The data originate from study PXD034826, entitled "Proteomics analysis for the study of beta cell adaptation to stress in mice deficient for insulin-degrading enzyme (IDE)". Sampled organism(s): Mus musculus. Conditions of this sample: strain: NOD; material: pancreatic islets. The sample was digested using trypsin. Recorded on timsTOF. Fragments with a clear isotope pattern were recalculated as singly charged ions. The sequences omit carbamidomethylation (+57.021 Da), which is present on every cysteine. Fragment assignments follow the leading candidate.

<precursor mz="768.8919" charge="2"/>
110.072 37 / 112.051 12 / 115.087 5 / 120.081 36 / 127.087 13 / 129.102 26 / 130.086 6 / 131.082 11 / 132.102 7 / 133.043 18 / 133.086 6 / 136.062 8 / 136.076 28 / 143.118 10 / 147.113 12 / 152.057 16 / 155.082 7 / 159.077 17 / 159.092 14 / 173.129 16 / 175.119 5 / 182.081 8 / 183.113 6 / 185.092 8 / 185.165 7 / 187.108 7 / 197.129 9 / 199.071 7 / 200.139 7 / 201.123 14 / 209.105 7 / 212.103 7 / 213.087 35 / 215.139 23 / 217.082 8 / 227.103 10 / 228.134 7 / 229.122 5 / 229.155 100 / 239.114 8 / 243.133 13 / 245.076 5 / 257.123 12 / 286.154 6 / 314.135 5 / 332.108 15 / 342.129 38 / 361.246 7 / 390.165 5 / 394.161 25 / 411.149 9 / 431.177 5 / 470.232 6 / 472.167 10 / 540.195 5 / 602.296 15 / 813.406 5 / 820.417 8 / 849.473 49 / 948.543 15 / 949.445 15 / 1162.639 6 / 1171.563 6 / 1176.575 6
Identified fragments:
- 129.102: y1-H2O
- 130.086: y1-NH3
- 131.082: a2
- 136.076: Imm-Y
- 147.113: y1
- 159.077: b2
- 361.246: y3
- 472.167: b5-H2O
- 849.473: y7
- 948.543: y8
- 1162.639: y10
Peptide: SASEDVVPEYVTLK
Posterior probability: 90%
Calculated mass: 1535.7719 Da; Error: -1.7 ppm; Explained intensity: 21%; Bonds covered: 6 of 13; From protein: Protein disulfide-isomerase TMX3 (Tmx3, Q8BXZ1); Protein positions: 185-198; Residues whose order the peaks leave open: S1-A2, S3-E4, D5-V6, P8-V11, T12-L13